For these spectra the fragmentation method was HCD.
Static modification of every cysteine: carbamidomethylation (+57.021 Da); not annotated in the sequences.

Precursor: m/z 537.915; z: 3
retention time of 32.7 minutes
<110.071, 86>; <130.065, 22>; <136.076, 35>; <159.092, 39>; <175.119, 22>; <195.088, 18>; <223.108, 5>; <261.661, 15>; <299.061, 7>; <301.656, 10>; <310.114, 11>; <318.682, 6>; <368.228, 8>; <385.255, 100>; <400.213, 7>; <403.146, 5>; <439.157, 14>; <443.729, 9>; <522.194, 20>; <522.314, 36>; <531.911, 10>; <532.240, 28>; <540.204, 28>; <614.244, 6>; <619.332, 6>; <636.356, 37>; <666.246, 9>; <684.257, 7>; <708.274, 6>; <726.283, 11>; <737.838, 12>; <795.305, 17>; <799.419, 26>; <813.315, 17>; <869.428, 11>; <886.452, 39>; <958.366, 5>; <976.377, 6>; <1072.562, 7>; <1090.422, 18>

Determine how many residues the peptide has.
13 amino acid residues.

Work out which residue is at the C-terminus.
Arginine, symbol R.

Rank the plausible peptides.
- HGDETWSYNHPIR (prob. 99%)

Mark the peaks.
175.119  y1 +R
385.255  y3 +PI
522.314  y4 +H
261.661  y4²⁺
636.356  y5 +N
318.682  y5²⁺
799.419  y6 +Y
400.213  y6²⁺
886.452  y7 +S
443.729  y7²⁺
737.838  y12²⁺
195.088  b2 +HG
310.114  b3 +D
439.157  b4 +E
540.204  b5 +T
726.283  b6 +W
813.315  b7 +S
976.377  b8 +Y
1090.422  b9 +N
614.244  b10²⁺ +H
368.228  y3-NH3
619.332  y5-NH3
869.428  y7-NH3
522.194  b5-H2O
708.274  b6-H2O
795.305  b7-H2O
958.366  b8-H2O
531.911  parent-H2O³⁺
532.240  parent-NH3³⁺
403.146  GDET internal
110.071  H immonium
136.076  Y immonium
159.092  W immonium

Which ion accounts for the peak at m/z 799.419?
m/z 799.419 represents y6, namely the last 6 residues (YNHPIR), charge 1+.